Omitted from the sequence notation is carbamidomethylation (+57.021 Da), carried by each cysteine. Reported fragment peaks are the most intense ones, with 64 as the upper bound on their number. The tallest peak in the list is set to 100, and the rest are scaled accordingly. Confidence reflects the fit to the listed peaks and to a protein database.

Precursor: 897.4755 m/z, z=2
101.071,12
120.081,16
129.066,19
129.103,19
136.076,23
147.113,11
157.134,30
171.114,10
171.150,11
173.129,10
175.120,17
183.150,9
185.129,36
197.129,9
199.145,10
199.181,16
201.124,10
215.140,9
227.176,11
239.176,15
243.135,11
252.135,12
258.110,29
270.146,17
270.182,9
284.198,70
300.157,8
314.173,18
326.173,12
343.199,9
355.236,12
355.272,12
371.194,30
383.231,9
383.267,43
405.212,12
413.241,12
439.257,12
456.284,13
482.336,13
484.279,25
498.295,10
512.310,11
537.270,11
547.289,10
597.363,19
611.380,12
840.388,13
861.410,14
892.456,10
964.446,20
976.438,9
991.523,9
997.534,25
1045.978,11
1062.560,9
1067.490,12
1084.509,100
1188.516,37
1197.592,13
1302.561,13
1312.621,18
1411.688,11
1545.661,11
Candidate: ALVVVDLPFGSYQGNSK 99%
Modifications: none
Theoretical neutral mass: 1792.9359 Da
Matched intensity: 48%
Bond coverage: 9 of 16
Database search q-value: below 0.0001
What each peak is:
101.071,12 [immonium Q]
120.081,16 [immonium F]
129.066,19 [?]
129.103,19 [y1-H2O]
136.076,23 [immonium Y]
147.113,11 [y1]
157.134,30 [a2]
171.114,10 [?]
171.150,11 [?]
173.129,10 [?]
175.120,17 [?]
183.150,9 [?]
185.129,36 [b2]
197.129,9 [?]
199.145,10 [?]
199.181,16 [?]
201.124,10 [?]
215.140,9 [?]
227.176,11 [?]
239.176,15 [?]
243.135,11 [?]
252.135,12 [?]
258.110,29 [?]
270.146,17 [?]
270.182,9 [?]
284.198,70 [b3]
300.157,8 [?]
314.173,18 [int. VVD]
326.173,12 [int. DLP]
343.199,9 [?]
355.236,12 [?]
355.272,12 [a4]
371.194,30 [?]
383.231,9 [?]
383.267,43 [b4]
405.212,12 [y4]
413.241,12 [int. VVVD]
439.257,12 [?]
456.284,13 [?]
482.336,13 [b5]
484.279,25 [?]
498.295,10 [?]
512.310,11 [?]
537.270,11 [?]
547.289,10 [?]
597.363,19 [b6]
611.380,12 [?]
840.388,13 [y8]
861.410,14 [?]
892.456,10 [?]
964.446,20 [?]
976.438,9 [?]
991.523,9 [?]
997.534,25 [?]
1045.978,11 [?]
1062.560,9 [?]
1067.490,12 [y10-NH3]
1084.509,100 [y10]
1188.516,37 [?]
1197.592,13 [y11]
1302.561,13 [?]
1312.621,18 [y12]
1411.688,11 [y13]
1545.661,11 [?]
Looks chimeric with: GAELLIYPTAIGWNPDDAQDEKDR/3 at m/z 896.44, with 129.066 b2, 175.120 y1, 258.110 b3, 371.194 b4, 484.279 b5, 547.289 y4, 861.410 y7, 976.438 y8, 1188.516 y10, 1302.561 y11, 1545.661 y13

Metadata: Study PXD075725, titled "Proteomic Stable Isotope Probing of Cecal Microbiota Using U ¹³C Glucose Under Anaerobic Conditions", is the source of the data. Cleaved with trypsin. For these measurements the instrument was Orbitrap Fusion Lumos and fragmentation was done by HCD.